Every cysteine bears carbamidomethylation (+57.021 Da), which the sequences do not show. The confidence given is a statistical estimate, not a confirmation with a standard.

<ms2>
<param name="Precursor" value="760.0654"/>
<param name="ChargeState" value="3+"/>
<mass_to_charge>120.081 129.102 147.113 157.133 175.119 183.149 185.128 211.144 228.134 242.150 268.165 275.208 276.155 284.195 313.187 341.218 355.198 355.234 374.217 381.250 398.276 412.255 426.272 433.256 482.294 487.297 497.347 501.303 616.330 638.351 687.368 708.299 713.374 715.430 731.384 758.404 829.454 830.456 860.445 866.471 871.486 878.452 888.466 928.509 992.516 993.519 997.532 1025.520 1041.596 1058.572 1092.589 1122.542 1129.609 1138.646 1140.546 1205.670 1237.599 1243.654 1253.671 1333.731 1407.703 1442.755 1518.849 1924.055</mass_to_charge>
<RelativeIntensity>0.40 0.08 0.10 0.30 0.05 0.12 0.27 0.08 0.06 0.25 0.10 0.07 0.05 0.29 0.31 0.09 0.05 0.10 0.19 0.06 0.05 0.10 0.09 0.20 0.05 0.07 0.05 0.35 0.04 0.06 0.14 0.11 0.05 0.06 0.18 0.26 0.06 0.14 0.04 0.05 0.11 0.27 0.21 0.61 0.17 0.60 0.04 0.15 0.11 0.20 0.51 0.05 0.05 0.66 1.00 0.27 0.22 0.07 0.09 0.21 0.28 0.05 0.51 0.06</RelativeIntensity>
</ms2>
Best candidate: RLYPGGSFFDPLGLAADPEKK, 99%
Modified residues: none | Formula: C106H160N26O30 | Theoretical neutral mass: 2277.1794 Da | Bonds covered: 14 of 20 | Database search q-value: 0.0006
Peak identities: 1140.55 (b10), 1138.65 (y11), 928.51 (y9), 120.08 (Imm-F), 501.30 (y4), 313.19 (int(GLAA)), 157.13 (int(LA-CO)), 284.20 (int(LGL)), 1407.70 (b13), 878.45 (b8), 185.13 (int(LA)), 758.40 (y7), 242.15 (y4-H2O^2), 1237.60 (b11), 433.26 (b3), 731.38 (b7), 1025.52 (b9), 687.37 (y6), 183.15 (int(PL-CO)), 871.49 (y8), 1041.60 (y10), 355.23 (int(LGLA)), 147.11 (y1), 268.17 (int(PLG)), 1253.67 (y12), 129.10 (y1-H2O), 211.14 (int(PL)), 275.21 (y2), 381.25 (int(PLGL)), 355.20 (int(PEK)), 1122.54 (b10-H2O), 713.37 (b7-H2O), 616.33 (y5), 860.45 (b8-H2O), 997.53 (a9)

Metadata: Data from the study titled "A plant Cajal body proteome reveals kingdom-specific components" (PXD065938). Organism of origin: Nicotiana benthamiana. Sample conditions: material: leaf nuclear fractions and isolated Cajal bodies; extract: fluorescence-activated sorted nuclei and particles, crosslink reversed; method: label-free, Orbitrap Exploris 480, top20 HCD; pooled peak list. The sample was digested using trypsin. Fragments with a clear isotope pattern were recalculated as singly charged ions.